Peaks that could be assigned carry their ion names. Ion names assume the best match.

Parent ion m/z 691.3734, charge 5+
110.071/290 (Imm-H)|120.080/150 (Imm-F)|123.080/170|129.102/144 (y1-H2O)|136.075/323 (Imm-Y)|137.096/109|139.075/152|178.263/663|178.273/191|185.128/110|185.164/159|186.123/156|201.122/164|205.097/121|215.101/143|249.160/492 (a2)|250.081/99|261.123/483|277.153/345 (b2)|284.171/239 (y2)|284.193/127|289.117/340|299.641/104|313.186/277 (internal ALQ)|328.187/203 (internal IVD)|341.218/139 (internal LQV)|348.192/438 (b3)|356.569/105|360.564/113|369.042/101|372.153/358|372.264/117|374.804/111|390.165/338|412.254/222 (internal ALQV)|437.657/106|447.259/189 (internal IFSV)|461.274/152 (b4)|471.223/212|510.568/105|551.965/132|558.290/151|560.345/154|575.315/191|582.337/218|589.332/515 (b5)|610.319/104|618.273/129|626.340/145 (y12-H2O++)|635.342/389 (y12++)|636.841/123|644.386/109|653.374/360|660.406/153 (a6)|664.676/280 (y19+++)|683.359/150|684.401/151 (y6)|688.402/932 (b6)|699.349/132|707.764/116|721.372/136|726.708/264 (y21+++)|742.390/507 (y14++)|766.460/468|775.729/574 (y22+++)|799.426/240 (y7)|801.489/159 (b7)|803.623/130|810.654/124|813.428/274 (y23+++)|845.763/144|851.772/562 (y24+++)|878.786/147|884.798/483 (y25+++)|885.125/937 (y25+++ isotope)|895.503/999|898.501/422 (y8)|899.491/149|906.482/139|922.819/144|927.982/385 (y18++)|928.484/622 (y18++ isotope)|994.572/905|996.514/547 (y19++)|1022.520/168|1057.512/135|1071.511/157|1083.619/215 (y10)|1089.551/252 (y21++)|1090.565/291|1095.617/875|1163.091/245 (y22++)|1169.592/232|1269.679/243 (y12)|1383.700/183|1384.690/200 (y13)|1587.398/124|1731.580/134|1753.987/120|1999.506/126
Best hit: YIALQVIVDIFSVHGNTVVDGEGKVDSISLHK, 0.99
Elemental formula: C156H250N40O48; Mass error: -1.3 ppm; Intensity explained: 50%; Bond coverage: 20 of 31; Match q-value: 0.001; Protein: Condensin complex subunit 3 (YCG1, Q06680); Protein positions: 657-688; Taxon: Saccharomyces cerevisiae; Measured neutral mass: 3451.831 Da; Residues the ladder does not order: Y1-I2, S12-V13, G15-V18, G21-E22, G23-K24, S27-L30, H31-K32

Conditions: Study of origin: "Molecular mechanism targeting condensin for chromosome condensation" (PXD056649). The specimen is from Saccharomyces cerevisiae. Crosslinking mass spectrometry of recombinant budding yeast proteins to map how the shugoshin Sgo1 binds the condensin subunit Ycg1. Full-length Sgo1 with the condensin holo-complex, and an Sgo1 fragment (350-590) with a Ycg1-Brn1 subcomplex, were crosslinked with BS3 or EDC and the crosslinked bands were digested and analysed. Protease: trypsin. What were the spectra measured on? Orbitrap Fusion Lumos.